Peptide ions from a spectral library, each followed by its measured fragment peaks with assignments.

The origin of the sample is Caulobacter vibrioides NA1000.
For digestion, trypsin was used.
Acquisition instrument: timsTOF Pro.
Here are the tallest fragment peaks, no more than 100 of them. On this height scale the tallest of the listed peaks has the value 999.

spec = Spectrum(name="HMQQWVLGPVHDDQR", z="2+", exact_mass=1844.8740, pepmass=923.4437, mz=[269.108, 303.178, 379.152, 388.167, 418.199, 446.241, 496.212, 502.225, 525.218, 617.274, 670.282, 711.302, 712.286, 780.876, 810.362, 822.923, 850.890, 854.921, 866.403, 871.393, 909.788, 915.423, 976.953, 1036.515, 1135.571, 1135.611, 1270.618, 1828.871, 1843.951, 1845.768, 1845.879], height=[10, 43, 16, 10, 12, 15, 17, 11, 27, 11, 14, 36, 11, 11, 28, 14, 10, 17, 14, 12, 11, 16, 16, 11, 10, 10, 10, 56, 26, 32, 999], ion=["b(2)+", "y(2)+", "b(3)-H2O+", "", "y(3)+", "", "", "", "b(4)+", "", "y(5)+", "b(5)+", "", "y(13)-NH3++", "b(6)+", "", "", "y(14)++", "y(7)+", "", "", "", "", "y(9)+", "y(10)+", "", "", "", "", "", ""])
Estimated confidence: 0.99